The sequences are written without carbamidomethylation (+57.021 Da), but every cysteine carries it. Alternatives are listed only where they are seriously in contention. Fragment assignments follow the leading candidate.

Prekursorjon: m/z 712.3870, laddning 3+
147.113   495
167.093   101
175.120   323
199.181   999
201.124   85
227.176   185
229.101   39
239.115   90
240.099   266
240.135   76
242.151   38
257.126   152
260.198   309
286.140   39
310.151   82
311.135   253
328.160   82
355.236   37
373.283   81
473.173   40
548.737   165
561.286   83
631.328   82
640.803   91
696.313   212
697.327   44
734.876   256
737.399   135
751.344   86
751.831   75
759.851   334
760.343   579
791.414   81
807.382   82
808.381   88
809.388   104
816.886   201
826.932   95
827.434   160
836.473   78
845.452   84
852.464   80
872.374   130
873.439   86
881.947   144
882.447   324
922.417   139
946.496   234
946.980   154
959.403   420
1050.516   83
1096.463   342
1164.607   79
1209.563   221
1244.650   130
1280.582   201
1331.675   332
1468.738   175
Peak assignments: {"147.113": "y1 +K", "260.198": "y2 +L", "373.283": "y3 +I", "845.452": "y7", "1244.650": "y10 +GWR", "1331.675": "y11 +S", "1468.738": "y12 +H", "734.876": "y12(2+)", "791.414": "y13(2+) +I", "826.932": "y14(2+) +A", "227.176": "b2 +LI", "355.236": "b3 +Q", "881.947": "b15(2+)", "827.434": "y7-H2O", "882.447": "y15-NH3(2+)", "946.496": "y16-NH3(2+)", "873.439": "b15-NH3(2+)", "199.181": "a2", "229.101": "int(PM)", "242.151": "int(IQ)", "257.126": "int(QQ)", "328.160": "int(QQA)", "473.173": "int(PMED)"}
Putative peptide: LIQQAIHSGWRPMEDILK, probability 0.99
Theoretical neutral mass: 2134.1357 Da
Share of listed intensity explained: 45%
Observed mass: 2134.139 Da
Order not fixed by the main ion series: G9-R11, P12-D15

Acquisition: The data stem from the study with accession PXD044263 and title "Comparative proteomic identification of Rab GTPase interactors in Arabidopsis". Taxonomy: Arabidopsis thaliana. Sample details: strain: Col-0; material: roots; treatment: naphthyl acetic acid; dose: 5 µM; time: 3 days after treatment (17 days growth); medium: 0.3x Murashige and Skoog, 1% sucrose, liquid; extract: anti-GFP co-immunoprecipitation of crosslinked microsomes. The proteins had been digested by trypsin. The experiment used Q Exactive as its mass spectrometer.